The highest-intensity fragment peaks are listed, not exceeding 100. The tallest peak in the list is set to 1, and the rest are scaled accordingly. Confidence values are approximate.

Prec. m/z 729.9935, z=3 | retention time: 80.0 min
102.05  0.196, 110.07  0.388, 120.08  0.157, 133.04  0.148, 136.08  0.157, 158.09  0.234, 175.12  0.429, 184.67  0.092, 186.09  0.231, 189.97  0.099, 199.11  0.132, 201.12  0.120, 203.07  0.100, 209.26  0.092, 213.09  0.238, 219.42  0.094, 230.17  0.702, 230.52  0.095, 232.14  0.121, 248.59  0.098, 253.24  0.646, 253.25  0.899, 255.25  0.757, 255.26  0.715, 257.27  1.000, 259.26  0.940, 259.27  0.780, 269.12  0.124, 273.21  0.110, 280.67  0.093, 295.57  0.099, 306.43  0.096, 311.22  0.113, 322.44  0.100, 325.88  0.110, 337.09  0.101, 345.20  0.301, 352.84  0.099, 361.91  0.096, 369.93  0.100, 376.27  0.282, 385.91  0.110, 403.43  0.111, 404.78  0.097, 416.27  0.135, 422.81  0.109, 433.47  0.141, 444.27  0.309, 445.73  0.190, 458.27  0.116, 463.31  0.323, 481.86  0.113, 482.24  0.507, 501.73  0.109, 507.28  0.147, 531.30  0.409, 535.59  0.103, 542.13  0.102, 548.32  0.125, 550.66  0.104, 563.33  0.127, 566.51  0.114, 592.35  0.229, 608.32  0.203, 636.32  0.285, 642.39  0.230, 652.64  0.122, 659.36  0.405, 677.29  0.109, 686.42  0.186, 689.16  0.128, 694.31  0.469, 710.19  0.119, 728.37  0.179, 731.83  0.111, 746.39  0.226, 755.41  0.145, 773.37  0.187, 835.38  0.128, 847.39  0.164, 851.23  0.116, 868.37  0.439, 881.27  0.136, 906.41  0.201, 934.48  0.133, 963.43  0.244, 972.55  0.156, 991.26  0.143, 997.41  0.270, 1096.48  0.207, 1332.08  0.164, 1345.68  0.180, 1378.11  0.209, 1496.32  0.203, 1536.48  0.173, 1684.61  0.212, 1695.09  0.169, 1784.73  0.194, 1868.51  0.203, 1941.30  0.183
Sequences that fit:
1) [+229.1629]-DVSQSC[+57.0215]GEVESSPDYSGR, probability 99%
Formula: C85[13C]4H139N24[15N]O37S; Calculated monoisotopic mass: 2186.9589 Da; Share of listed intensity explained: 28%; Bonds covered: 14 of 17; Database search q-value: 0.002; Species: Mytilus galloprovincialis; Measured neutral mass: 2186.959 Da; Residues whose order the peaks leave open: P13-D14, Y15-S16
Matched peaks: 175.12 is y1, 232.14 is y2, 482.24 is y4, 694.31 is y6, 868.37 is y8, 997.41 is y9, 1096.48 is y10, 345.20 is b1, 444.27 is b2, 531.30 is b3, 659.36 is b4, 746.39 is b5, 906.41 is b6, 963.43 is b7, 158.09 is y1-NH3, 677.29 is y6-NH3, 728.37 is b5-H2O, 416.27 is a2, 102.05 is imm E, 133.04 is imm C(cam), 136.08 is imm Y, 230.17 is whole tag

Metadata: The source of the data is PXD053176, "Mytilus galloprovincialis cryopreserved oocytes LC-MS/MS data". The sample derives from Mytilus galloprovincialis. The study tests how two cryoprotectants, dimethyl sulfoxide and ethylene glycol, affect Mediterranean mussel oocytes, either alone with flash freezing or followed by monitored slow freezing, against seawater controls. Oocytes from four females were split into five treatments. The 20 samples were TMT-labelled and pooled, so each run holds a mix of conditions. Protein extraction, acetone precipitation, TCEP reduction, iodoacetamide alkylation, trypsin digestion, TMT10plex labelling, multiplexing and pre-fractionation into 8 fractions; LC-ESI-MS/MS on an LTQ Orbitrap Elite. Sample details: material: oocytes; multiplexed conditions: seawater control, DMSO 1.5 M, ethylene glycol 1.5 M, each cryoprotectant with flash freezing or monitored slow freezing; fraction: 1. enzyme=trypsin. MS used: LTQ Orbitrap Elite.